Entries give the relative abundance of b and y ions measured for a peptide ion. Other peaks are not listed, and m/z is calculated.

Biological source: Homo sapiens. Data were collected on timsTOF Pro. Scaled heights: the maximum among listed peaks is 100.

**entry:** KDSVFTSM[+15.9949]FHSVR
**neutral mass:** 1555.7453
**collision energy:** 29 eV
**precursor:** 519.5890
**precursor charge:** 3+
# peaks
	244.129 (100) [b2]
	323.177 (76) [y5^2+]
	331.161 (52) [b3]
	361.219 (72) [y3]
	383.193 (42) [b7^2+]
	396.695 (97) [y6^2+]
	440.211 (49) [y7^2+]
	498.278 (54) [y4]
	598.774 (56) [b10^2+]
	642.290 (26) [b11^2+]
	645.347 (14) [y5]
	678.346 (23) [b6]
	765.378 (57) [b7]
	792.382 (63) [y6]
	879.414 (30) [y7]
	980.462 (31) [y8]

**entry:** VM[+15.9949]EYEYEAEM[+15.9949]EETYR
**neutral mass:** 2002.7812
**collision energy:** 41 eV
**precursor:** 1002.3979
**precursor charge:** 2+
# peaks
	247.111 (93) [b2]
	338.182 (71) [y2]
	376.154 (87) [b3]
	439.230 (71) [y3]
	539.217 (65) [b4]
	568.273 (47) [y4]
	668.260 (100) [b5]
	697.315 (94) [y5]
	831.323 (24) [b6]
	844.351 (54) [y6]
	960.366 (77) [b7]
	973.393 (42) [y7]
	1031.403 (33) [b8]
	1044.430 (49) [y8]
	1173.473 (89) [y9]
	1336.536 (59) [y10]
	1465.579 (42) [y11]

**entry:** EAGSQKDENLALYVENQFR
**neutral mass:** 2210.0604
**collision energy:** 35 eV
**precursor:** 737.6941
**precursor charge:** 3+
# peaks
	322.187 (11) [y2]
	450.246 (64) [y3]
	480.207 (100) [b9^2+]
	536.749 (85) [b10^2+]
	564.289 (64) [y4]
	572.267 (62) [b11^2+]
	601.294 (36) [b6]
	693.331 (86) [y5]
	710.341 (62) [b13^2+]
	716.321 (69) [b7]
	792.400 (83) [y6]
	845.364 (34) [b8]
	869.942 (51) [y14^2+]
	945.447 (11) [b17^2+]
	955.463 (62) [y7]
	959.406 (89) [b9]
	1005.998 (28) [y17^2+]
	1068.547 (34) [y8]
	1072.491 (61) [b10]
	1139.584 (66) [y9]
	1143.528 (23) [b11]
	1256.612 (47) [b12]

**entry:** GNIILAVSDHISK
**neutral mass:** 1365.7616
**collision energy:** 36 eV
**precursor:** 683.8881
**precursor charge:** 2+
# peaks
	285.156 (89) [b3]
	347.229 (36) [y3]
	398.240 (47) [b4]
	484.288 (60) [y4]
	582.361 (32) [b6]
	599.315 (100) [y5]
	686.347 (63) [y6]
	785.415 (38) [y7]
	856.452 (95) [y8]
	969.536 (88) [y9]
	1020.547 (50) [b10]
	1082.620 (29) [y10]

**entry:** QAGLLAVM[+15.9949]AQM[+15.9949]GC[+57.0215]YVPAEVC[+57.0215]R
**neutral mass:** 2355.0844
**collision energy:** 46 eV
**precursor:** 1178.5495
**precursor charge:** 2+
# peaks
	335.150 (88) [y2]
	370.208 (28) [b4]
	434.218 (81) [y3]
	483.293 (64) [b5]
	554.330 (100) [b6]
	563.261 (84) [y4]
	634.298 (72) [y5]
	653.398 (72) [b7]
	731.350 (53) [y6]
	830.419 (39) [y7]
	871.471 (67) [b9]
	993.482 (38) [y8]
	999.529 (55) [b10]
	1146.565 (74) [b11]
	1210.534 (68) [y10]
	1526.680 (28) [b14]
	1625.748 (28) [b15]

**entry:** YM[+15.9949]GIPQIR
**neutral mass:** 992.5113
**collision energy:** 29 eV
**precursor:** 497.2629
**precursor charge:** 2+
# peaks
	288.203 (36) [y2]
	311.106 (35) [b2]
	368.127 (74) [b3]
	416.262 (34) [y3]
	481.212 (38) [b4]
	513.314 (100) [y4]
	578.264 (16) [b5]
	626.398 (33) [y5]
	683.420 (92) [y6]
	830.455 (62) [y7]

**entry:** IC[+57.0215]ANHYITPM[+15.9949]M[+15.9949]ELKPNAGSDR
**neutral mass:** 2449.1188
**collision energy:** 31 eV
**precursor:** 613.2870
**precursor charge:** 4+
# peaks
	274.122 (22) [b2]
	358.670 (28) [y7^2+]
	377.178 (17) [y3]
	380.166 (25) [b6^2+]
	422.717 (32) [y8^2+]
	434.199 (35) [y4]
	459.202 (6) [b4]
	479.259 (15) [y9^2+]
	487.232 (14) [b8^2+]
	505.237 (40) [y5]
	535.758 (15) [b9^2+]
	543.781 (18) [y10^2+]
	596.261 (31) [b5]
	609.276 (16) [b10^2+]
	617.298 (23) [y11^2+]
	619.279 (25) [y6]
	690.816 (19) [y12^2+]
	716.332 (100) [y7]
	739.342 (28) [y13^2+]
	759.324 (33) [b6]
	789.866 (21) [y14^2+]
	844.427 (8) [y8]
	846.408 (24) [y15^2+]
	872.408 (16) [b7]
	927.940 (16) [y16^2+]
	957.511 (15) [y9]
	973.452 (8) [b16^2+]
	973.456 (11) [b8]
	1217.544 (15) [b10]

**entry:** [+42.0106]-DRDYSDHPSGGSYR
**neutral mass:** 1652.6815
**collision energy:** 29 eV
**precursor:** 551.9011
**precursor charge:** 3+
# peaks
	338.182 (55) [y2]
	362.175 (52) [y7^2+]
	429.173 (37) [b3]
	430.704 (42) [y8^2+]
	466.181 (29) [b7^2+]
	482.236 (26) [y4]
	539.257 (23) [y5]
	558.223 (48) [b9^2+]
	592.236 (18) [b4]
	613.265 (28) [y11^2+]
	626.289 (49) [y6]
	658.761 (42) [b12^2+]
	670.779 (32) [y12^2+]
	679.268 (17) [b5]
	723.342 (86) [y7]
	740.292 (10) [b13^2+]
	794.295 (100) [b6]
	931.354 (27) [b7]